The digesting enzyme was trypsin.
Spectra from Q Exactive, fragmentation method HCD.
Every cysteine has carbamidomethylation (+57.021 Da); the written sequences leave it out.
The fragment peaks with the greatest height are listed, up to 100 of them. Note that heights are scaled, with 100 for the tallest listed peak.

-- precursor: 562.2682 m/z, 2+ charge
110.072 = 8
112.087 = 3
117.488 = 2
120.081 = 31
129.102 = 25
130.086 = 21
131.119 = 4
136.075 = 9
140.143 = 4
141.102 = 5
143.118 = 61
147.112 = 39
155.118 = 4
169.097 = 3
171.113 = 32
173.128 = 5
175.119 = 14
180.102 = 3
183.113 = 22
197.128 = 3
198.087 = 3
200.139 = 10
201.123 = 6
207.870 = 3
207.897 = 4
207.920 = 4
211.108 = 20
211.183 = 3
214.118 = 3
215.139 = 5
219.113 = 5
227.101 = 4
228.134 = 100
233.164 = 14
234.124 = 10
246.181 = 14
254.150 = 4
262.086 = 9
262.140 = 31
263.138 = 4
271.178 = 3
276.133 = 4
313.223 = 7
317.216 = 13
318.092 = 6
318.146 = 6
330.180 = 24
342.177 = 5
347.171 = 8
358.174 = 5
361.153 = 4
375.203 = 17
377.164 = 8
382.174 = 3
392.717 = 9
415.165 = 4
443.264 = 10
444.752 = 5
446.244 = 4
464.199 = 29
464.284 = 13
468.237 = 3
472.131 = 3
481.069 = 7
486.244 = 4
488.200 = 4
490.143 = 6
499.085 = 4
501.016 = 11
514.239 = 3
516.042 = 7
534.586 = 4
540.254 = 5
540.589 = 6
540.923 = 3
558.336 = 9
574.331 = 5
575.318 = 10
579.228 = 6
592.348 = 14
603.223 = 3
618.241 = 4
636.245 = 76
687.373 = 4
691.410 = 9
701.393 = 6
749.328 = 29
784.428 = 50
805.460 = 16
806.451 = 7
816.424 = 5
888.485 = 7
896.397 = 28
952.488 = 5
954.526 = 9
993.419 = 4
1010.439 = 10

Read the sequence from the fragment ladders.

The precursor appears at m/z 562.2682 with charge 2+; its neutral mass is 1122.522 Da.

Reading from the C-terminal end, the y series starts at water plus a proton (19.018):
y1 147.112: +128.094 = K
y2 262.140: +115.028 = D
y3 377.164: +115.024 = D
y4 464.199: +87.035 = S
y5 579.228: +115.029 = D
y6 636.245: +57.017 = G
y7 749.328: +113.083 = L/I
y8 896.397: +147.069 = F
y9 1010.439: +114.042 = N
Beyond the last y ion, up to the whole peptide (MH+): 113.09 = L/I

b ions in order from the N-terminus, measured from a proton (1.007):
b2 228.134: +227.127 = tentatively A + R, or L/I + N, or Q + V, order unknown
b3 375.203: +147.069 = F

The matched sequence, LNFLGDSDDK, has a theoretical mass of 1122.519 Da. Note that the steps do not separate L from I.

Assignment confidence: 0.99
Ions assigned: 120.081 immonium F | 129.102 y1-H2O | 130.086 y1-NH3 | 143.118 LG-CO internal | 147.112 y1 | 171.113 LG internal | 200.139 a2 | 211.108 b2-NH3 | 228.134 b2 | 262.140 y2 | 318.092 DSD internal | 358.174 b3-NH3 | 375.203 b3 | 377.164 y3 | 464.199 y4 | 579.228 y5 | 618.241 y6-H2O | 636.245 y6 | 749.328 y7 | 896.397 y8 | 993.419 y9-NH3 | 1010.439 y9